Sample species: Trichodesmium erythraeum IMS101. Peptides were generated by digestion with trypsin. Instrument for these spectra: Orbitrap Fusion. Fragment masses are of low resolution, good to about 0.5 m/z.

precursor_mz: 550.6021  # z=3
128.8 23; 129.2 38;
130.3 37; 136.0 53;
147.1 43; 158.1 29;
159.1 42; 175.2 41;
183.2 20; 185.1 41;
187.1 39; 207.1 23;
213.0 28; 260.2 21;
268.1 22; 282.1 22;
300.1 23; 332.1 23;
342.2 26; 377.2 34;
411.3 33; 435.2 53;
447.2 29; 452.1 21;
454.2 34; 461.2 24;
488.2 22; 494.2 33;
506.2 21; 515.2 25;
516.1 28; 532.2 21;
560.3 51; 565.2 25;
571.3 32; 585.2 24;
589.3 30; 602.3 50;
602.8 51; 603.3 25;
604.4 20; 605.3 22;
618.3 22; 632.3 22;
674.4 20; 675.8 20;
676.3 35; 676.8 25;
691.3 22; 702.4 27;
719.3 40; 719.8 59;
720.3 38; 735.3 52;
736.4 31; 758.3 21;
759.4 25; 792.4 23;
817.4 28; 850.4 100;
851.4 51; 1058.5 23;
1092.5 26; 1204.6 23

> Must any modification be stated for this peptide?
None.

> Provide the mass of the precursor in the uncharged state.
From (m/z − 1.00728) × 3 we get 1648.784 Da.

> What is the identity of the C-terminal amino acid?
K (lysine).

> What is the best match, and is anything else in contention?
1) DPSFTANDREAWLK (prob. 99%)

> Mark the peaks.
- 129.2: y1-H2O
- 147.1: y1
- 159.1: W immonium
- 185.1: a2
- 213.0: b2
- 260.2: y2
- 282.1: b3-H2O
- 300.1: b3
- 447.2: b4
- 602.3: y10²⁺
- 676.3: y11²⁺
- 719.8: y12²⁺
- 1204.6: b11

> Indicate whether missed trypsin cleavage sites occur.
1 (after R9).

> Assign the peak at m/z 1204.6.
m/z: 1204.6 | Ion: b11 | Description: the first 11 residues (DPSFTANDREA), charge 1+